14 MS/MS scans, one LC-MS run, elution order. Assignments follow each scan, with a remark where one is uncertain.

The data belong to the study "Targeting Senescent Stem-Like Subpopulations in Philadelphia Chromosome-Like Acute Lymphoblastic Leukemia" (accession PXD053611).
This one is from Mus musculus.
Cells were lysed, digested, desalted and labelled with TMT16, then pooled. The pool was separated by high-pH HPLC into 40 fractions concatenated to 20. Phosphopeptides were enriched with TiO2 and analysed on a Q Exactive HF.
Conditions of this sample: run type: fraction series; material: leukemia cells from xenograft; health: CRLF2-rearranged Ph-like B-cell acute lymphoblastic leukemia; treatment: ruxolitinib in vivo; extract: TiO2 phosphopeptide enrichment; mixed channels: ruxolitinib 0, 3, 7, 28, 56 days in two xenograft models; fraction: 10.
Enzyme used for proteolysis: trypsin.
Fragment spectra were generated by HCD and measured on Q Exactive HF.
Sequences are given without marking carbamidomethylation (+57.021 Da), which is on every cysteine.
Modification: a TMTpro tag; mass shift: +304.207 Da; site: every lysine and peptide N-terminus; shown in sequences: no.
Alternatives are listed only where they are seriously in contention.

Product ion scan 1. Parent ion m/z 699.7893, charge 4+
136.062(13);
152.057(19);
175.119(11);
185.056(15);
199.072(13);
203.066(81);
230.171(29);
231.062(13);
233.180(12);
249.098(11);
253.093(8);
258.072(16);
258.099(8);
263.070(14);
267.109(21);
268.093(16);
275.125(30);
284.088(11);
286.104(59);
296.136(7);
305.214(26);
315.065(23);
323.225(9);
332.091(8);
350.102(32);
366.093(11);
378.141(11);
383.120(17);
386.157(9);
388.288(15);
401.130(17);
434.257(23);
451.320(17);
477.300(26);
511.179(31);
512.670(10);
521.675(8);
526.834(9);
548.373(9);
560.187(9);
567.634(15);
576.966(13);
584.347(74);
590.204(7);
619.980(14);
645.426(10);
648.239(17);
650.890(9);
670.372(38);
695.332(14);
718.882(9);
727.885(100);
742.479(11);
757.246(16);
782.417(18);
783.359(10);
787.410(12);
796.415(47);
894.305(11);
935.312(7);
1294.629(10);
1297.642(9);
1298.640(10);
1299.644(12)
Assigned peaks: b1 +E 434.26, b3^2+ +SK 477.30, b4^2+ +V 526.83, b5^2+ +N(deam) 584.35, b7^2+ +GD 670.37, b8^2+ +D 727.89, b9^2+ +H 796.42, b10^3+ +H 576.97, b11^3+ +E 619.98, b15^3+ 783.36, y2-98 203.07, y3-98 350.10, b8-18^2+ 718.88, b9-18^2+ 787.41, HEED internal 511.18, tag ion 305.21
Best candidate: ESKVN(deam)GDDHHEEDMDM(ox)S(ph)D at M+1 - 0.60; alternatively another sequence or form - 0.40

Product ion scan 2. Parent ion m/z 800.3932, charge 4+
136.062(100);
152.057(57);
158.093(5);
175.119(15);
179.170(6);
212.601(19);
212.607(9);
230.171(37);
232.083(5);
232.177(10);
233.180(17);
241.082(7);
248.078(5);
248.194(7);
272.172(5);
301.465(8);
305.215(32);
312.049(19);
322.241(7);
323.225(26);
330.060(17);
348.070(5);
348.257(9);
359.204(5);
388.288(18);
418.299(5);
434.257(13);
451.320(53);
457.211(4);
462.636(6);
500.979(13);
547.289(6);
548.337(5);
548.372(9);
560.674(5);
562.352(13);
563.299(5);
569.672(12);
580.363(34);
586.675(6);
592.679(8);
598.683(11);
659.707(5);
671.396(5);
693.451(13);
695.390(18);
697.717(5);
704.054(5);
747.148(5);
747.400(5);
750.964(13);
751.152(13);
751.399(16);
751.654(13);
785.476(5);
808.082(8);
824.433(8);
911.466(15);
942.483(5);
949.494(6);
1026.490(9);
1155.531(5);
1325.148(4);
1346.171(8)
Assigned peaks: y1 +K 451.32, y2 +E 580.36, y3 +D 695.39, y4 +E 824.43, y5 +S 911.47, y6 +D 1026.49, y7 +E 1155.53, b4^2+ 693.45, b4^3+ 462.64, b5^2+ +D 750.96, b5^3+ 500.98, y2-18 562.35, b6-98^2+ 785.48, tag ion 305.22
Best candidate: TKKDDS(ph)HS(ph)AEDSEDEK at M+1 - 0.98

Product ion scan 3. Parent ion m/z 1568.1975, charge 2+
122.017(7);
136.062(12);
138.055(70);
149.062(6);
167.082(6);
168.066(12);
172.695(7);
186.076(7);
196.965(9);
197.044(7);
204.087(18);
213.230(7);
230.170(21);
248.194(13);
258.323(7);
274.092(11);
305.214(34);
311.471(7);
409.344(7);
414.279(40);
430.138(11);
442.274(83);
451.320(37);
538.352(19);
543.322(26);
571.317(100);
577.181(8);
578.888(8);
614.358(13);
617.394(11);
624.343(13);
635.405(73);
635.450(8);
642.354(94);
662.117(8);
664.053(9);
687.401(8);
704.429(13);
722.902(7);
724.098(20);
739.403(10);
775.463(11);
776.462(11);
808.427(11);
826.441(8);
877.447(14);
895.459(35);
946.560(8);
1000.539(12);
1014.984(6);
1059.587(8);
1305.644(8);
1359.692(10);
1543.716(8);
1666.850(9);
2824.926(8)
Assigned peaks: y1 +K 451.32, y2 +S 538.35, y3 +P 635.41, b1 +H 442.27, b2 +E 571.32, b3 +A 642.35, b4 +P 739.40, b5 +S 826.44, y3-18 617.39, y4-98 704.43, y5-98 775.46, b3-18 624.34, b5-18 808.43, b6-98 895.46, a1 414.28, a2 543.32, a3 614.36, PCGD internal 430.14, tag ion 305.21, y5-98 iso1 776.46
Best candidate: HEAPSS(ph)PLSGQPCGDDQNAS(ph)PSK at M+1 - 0.85; alternatively HEAPSSPLS(ph)GQPCGDDQNAS(ph)PSK at M+1 - 0.10
Too few site-determining ions to place the modification firmly.

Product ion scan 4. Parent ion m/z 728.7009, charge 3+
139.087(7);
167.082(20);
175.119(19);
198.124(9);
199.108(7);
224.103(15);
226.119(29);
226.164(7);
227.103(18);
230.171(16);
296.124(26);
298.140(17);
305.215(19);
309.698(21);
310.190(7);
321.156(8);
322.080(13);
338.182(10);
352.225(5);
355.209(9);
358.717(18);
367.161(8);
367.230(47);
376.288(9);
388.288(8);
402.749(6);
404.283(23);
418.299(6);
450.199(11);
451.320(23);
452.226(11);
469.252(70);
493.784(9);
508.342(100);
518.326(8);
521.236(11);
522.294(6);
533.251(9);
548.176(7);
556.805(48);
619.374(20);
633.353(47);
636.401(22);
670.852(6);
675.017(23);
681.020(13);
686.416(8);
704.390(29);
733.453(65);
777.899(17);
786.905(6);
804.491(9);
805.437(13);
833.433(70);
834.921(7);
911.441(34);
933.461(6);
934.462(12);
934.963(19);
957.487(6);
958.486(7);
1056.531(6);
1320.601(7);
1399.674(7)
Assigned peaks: no ion series assigned
Best candidate: unassigned

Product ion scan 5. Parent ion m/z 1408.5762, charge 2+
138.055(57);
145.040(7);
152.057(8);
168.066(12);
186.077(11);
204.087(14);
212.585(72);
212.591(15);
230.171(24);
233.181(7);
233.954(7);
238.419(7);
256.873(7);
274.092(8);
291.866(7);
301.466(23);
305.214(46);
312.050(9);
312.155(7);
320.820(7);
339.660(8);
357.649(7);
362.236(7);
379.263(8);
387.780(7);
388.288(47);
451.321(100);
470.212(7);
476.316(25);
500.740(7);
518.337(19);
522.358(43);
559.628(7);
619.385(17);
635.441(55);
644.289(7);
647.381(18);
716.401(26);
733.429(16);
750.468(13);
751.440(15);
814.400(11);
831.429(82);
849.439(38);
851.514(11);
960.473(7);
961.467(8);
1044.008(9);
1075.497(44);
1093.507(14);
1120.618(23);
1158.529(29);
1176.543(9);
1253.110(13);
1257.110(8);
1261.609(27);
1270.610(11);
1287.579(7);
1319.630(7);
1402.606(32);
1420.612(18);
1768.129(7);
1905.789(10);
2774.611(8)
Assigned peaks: y1 +K 451.32, y2 +A 522.36, y3 +L 635.44, y4 +D 750.47, b1 +G 362.24, b2 +R 518.34, b3 +E 647.38, b5 +SD 849.44, b7 +ED 1093.51, b4-18 716.40, b5-18 831.43, b6-18 960.47, b7-18 1075.50, b8-98 1176.54, b10-98 1420.61, a3 619.39, tag ion 305.21
Best candidate: GRESDEDT(ph)EDAS(ph)ET(ph)DLAK - 0.90

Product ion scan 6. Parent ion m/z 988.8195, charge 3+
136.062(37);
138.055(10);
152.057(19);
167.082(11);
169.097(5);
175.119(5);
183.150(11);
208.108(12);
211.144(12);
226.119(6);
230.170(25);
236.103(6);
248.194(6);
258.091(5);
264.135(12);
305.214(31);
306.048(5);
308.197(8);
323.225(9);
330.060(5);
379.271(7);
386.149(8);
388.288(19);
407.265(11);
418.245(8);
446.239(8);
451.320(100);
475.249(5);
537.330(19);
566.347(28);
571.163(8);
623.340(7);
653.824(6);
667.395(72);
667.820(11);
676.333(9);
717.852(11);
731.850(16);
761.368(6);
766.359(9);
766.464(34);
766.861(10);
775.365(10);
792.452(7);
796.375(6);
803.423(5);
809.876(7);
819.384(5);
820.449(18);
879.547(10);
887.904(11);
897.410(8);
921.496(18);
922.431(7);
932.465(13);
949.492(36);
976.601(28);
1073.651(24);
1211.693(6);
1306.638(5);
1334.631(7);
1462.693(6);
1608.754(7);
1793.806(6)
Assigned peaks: y1 +K 451.32, y2 +D 566.35, y3 +T 667.40, y4 +V 766.46, y5 +L 879.55, y6 +P 976.60, y7 +P 1073.65, y7^2+ 537.33, b4 820.45, b5 +E 949.49, b5^2+ 475.25, b8 +PCQ 1334.63, b8^2+ 667.82, b9 +Q 1462.69, b9^2+ 731.85, b4-17 803.42, b5-17 932.47, b10-98^2+ 766.36, b11-98^2+ 809.88, a4 792.45, a5 921.50, a8 1306.64, PL-28 internal 183.15, PL internal 211.14, PC internal 258.09, PPL internal 308.20, PCQ internal 386.15, PPLV internal 407.27, PPLVTD internal 623.34, tag ion 305.21, b10-98^2+ iso1 766.86
Best candidate: TREEEPCQQS(ph)SSSPPLVTDK at M+1 - 0.40; alternatively TREEEPCQQSS(ph)SSPPLVTDK at M+1 - 0.35; alternatively TREEEPCQQSSSS(ph)PPLVTDK at M+1 - 0.15
Too few site-determining ions to place the modification firmly.

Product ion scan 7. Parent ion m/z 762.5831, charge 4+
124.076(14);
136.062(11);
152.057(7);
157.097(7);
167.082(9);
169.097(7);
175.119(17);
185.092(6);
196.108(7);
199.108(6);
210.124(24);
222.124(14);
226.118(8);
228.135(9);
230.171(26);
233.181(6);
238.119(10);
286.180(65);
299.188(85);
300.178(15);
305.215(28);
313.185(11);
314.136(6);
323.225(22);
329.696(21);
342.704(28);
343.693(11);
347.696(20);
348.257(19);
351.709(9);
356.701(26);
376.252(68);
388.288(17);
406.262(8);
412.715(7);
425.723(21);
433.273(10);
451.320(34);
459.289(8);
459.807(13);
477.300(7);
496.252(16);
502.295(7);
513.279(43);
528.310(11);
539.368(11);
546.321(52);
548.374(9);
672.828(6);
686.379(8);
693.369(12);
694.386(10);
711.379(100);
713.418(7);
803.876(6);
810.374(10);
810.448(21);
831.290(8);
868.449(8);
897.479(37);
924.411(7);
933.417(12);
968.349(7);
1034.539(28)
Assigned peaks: y1 +R 175.12, y5 513.28, y7 +PT 711.38, y8 +V 810.45, y9 +S 897.48, y10 +H 1034.54, b1 +A 376.25, b2 +T 477.30, y5-17 496.25, y7-18 693.37, b2-18 459.29, b3-98 546.32, b5-98 810.37, a1 348.26, tag ion 305.22
Best candidate: ATS(ph)PS(ph)SSVSGDFDDGHHSVPTPGPSR at M+2 - 0.35; alternatively ATS(ph)PSSS(ph)VSGDFDDGHHSVPTPGPSR at M+2 - 0.20; alternatively ATS(ph)PSS(ph)SVSGDFDDGHHSVPTPGPSR at M+2 - 0.15; alternatively ATS(ph)PSSSVS(ph)GDFDDGHHSVPTPGPSR at M+2 - 0.15
Too few site-determining ions to place the modification firmly.

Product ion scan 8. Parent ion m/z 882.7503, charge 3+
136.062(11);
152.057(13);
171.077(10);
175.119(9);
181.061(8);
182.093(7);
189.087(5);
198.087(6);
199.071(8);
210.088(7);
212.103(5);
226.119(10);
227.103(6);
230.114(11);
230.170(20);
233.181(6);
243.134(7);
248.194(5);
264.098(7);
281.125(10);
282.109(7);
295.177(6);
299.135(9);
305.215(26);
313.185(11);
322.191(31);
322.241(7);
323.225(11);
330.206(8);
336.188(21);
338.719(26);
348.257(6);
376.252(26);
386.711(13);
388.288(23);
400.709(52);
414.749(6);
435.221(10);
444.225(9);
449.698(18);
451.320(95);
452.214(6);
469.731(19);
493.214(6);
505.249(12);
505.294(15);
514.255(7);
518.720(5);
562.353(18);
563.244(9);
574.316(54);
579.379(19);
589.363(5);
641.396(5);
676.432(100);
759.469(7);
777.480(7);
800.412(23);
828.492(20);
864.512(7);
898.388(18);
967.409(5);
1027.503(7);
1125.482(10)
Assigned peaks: y1 +K 451.32, y2 +Q 579.38, y3 +P 676.43, y3^2+ 338.72, y4 +T 777.48, y5 +S 864.51, b1 +A 376.25, b2 +E 505.29, b5 +S(ph)PE 898.39, y2-17 562.35, y3-17^2+ 330.21, y4-18 759.47, b3-98 574.32, b5-98 800.41, a1 348.26, ST-18 internal 171.08, ST internal 189.09, TQ-18 internal 212.10, PQ internal 226.12, PE internal 227.10, TQ internal 230.11, tag ion 305.22
Best candidate: AES(ph)PETS(ph)AVESTQSTPQK at M+1 - 0.45; alternatively AES(ph)PETSAVES(ph)TQSTPQK at M+1 - 0.20; alternatively AES(ph)PET(ph)SAVESTQSTPQK at M+1 - 0.20; alternatively AES(ph)PETSAVEST(ph)QSTPQK at M+1 - 0.10
Too few site-determining ions to place the modification firmly.

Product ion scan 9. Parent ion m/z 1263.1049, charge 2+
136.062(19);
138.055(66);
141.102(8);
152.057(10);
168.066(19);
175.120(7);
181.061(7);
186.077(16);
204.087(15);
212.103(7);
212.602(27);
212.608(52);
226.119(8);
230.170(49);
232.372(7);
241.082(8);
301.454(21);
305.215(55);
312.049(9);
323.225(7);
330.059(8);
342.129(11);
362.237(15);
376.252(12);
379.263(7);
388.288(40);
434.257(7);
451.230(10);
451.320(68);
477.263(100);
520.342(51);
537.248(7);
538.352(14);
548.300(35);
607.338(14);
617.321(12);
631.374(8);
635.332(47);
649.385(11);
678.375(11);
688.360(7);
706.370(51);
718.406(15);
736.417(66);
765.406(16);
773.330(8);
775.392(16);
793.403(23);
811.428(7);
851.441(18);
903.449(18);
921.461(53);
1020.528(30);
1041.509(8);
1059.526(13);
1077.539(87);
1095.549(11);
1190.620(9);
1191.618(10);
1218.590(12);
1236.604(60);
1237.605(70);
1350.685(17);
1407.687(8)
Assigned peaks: y1 +K 451.32, b1 +G 362.24, b2 +D 477.26, b3 +A 548.30, b4 +S 635.33, b5 +A 706.37, b6 +S 793.40, b7 +Q 921.46, b8 +V 1020.53, b10 +TD 1236.60, y2-98 520.34, y3-98 649.39, y4-98 736.42, y5-98 851.44, y7-98 1077.54, y8-98 1190.62, b4-18 617.32, b5-18 688.36, b6-18 775.39, b7-18 903.45, b10-18 1218.59, a4 607.34, a5 678.38, a6 765.41, PED internal 342.13, tag ion 305.22, y8-98 iso1 1191.62, b10 iso1 1237.61
Best candidate: GDASASQVTDIPEDSES(ph)K at M+1 - 0.55; alternatively GDASASQVTDIPEDS(ph)ESK at M+1 - 0.40
Too few site-determining ions to place the modification firmly.

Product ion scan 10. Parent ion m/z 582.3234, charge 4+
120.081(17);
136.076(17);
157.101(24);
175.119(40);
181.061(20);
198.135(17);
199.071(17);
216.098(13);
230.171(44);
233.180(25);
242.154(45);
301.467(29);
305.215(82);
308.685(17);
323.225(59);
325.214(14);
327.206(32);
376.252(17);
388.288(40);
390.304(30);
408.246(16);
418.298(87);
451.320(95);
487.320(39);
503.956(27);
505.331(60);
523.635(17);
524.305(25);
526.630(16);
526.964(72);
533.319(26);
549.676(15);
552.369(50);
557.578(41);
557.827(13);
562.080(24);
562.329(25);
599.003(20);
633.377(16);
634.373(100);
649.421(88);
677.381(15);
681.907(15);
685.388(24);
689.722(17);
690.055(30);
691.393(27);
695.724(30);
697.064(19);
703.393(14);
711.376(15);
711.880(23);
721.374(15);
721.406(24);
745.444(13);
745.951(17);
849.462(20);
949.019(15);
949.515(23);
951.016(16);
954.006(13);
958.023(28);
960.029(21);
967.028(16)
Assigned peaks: y1 +K 451.32, y2 +T 552.37, y3 +P 649.42, y3^2+ 325.21, b1 +L 418.30, b2 +S 505.33, b3 +E 634.37, b4 +S 721.41, b5 +Q 849.46, b2-18 487.32, b4-18 703.39, a1 390.30, Imm-F 120.08, tag ion 305.22
Best candidate: LSESQLSFRRS(ph)PTK at M+2 - 0.85; alternatively LSESQLS(ph)FRRSPTK at M+2 - 0.10
Too few site-determining ions to place the modification firmly.

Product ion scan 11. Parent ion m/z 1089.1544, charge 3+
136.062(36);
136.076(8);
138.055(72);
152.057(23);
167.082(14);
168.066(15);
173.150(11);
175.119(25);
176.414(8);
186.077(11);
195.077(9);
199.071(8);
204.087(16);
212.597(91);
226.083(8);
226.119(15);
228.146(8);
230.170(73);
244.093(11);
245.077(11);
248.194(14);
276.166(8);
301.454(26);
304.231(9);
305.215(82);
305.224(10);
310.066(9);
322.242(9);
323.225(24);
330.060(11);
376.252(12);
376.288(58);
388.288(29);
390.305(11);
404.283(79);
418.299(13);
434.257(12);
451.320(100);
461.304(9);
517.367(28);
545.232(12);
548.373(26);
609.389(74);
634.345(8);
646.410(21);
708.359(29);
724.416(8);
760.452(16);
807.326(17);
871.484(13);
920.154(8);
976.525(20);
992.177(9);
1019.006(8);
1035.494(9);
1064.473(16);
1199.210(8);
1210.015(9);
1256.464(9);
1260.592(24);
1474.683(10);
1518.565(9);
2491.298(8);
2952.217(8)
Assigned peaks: y1 +K 451.32, y3 +GT 609.39, y4 +N(deam) 724.42, y5 +F 871.48, y10^2+ 708.36, b1 +V 404.28, b2 +I 517.37, b3 +E 646.41, b4 +N 760.45, b6 +TD 976.53, a1 376.29, tag ion 305.22
Best candidate: VIENTDGS(ph)EEEM(ox)DARDSDFN(deam)GTK at M+1 - 0.70; alternatively another sequence or form - 0.30

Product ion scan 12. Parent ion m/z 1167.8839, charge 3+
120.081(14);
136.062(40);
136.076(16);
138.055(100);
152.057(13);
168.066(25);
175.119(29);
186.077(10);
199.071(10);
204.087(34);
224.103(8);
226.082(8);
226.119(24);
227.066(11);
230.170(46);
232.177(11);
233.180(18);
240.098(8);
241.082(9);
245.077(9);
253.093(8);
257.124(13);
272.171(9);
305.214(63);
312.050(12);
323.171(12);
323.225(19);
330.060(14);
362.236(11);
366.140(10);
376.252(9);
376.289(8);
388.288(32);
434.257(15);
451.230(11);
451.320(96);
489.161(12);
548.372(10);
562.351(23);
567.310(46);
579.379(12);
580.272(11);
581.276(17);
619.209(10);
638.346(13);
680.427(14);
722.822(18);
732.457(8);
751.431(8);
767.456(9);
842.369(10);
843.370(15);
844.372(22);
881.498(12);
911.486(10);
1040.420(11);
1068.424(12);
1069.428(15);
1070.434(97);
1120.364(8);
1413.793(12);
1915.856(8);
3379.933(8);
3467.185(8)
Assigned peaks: y1 +K 451.32, y2 +Q 579.38, y3 +T 680.43, y4 +S 767.46, y5 +N 881.50, b2 +FD 567.31, b3 +A 638.35, b4 +L 751.43, b7 +KDD 1413.79, y2-17 562.35, DALK internal 732.46, Imm-F 120.08, tag ion 305.21
Best candidate: FDALKDDDS(ph)GDHDQNEENSTQK at M+1 - 0.90

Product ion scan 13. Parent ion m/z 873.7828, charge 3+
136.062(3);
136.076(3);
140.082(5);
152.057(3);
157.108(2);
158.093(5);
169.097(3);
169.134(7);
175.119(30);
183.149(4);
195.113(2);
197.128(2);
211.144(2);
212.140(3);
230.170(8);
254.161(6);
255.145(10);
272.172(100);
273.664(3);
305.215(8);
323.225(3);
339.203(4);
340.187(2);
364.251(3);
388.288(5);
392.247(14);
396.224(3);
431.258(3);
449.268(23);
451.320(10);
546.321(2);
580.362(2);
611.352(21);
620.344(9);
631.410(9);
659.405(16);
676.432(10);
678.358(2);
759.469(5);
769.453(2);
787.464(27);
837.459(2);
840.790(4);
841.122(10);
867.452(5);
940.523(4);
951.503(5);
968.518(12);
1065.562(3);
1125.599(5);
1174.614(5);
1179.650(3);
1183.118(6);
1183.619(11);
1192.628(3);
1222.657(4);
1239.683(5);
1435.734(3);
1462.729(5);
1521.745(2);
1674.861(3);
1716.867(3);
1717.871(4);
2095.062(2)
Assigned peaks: y1 +R 175.12, y2 +P 272.17, y5 +PLE 611.35, y11 1239.68, y11^2+ 620.34, b1 +S 392.25, b2 +G 449.27, b3 +P 546.32, b4 +L 659.41, b5 +Q 787.46, y1-18 157.11, y1-17 158.09, y2-18 254.16, y2-17 255.15, y7-17 837.46, y8-17 951.50, y11-17 1222.66, b2-18 431.26, b5-18 769.45, a1 364.25, a4 631.41, a5 759.47, p-98^3+ 840.79, p-18^3+ 867.45, PV-28 internal 169.13, PL-28 internal 183.15, PV internal 197.13, PL internal 211.14, PLQ internal 339.20, PLE internal 340.19, GPLQ internal 396.22, tag ion 305.22, p-98^3+ iso1 841.12
Best candidate: SGPLQPVNS(ph)DSALNSRPLEPR at M+1 - 0.99

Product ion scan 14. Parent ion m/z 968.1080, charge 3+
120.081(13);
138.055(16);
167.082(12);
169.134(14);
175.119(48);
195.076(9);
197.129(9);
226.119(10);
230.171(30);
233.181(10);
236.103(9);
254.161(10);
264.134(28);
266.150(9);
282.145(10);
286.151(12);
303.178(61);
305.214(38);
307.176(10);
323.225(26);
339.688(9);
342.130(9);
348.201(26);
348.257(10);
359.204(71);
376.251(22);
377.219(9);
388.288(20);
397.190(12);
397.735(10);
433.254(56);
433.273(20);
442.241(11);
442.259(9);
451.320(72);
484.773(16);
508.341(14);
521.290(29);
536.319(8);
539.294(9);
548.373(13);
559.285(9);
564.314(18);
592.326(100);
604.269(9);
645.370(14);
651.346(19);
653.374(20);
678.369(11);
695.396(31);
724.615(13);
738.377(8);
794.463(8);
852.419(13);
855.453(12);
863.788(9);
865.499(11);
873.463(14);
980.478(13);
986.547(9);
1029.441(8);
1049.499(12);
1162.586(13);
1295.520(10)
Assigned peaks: y1 +R 175.12, y2 +Q 303.18, y5 +GED 604.27, b2 +SE 521.29, b3 +A 592.33, b6 +PPS 873.46, b7 +L 986.55, y2-17 286.15, b6-18 855.45, PPS-18 internal 264.13, APP internal 266.15, PPS internal 282.15, Imm-F 120.08, tag ion 305.21
Best candidate: SEAPPSLVS(ph)FAVSSEGTEHGEDQR at M+2 - 0.35; alternatively SEAPPSLVSFAVSSEGT(ph)EHGEDQR at M+2 - 0.20; alternatively SEAPPSLVSFAVS(ph)SEGTEHGEDQR at M+2 - 0.10; alternatively SEAPPSLVSFAVSS(ph)EGTEHGEDQR at M+2 - 0.10; alternatively another sequence or form - 0.25
Too few site-determining ions to place the modification firmly.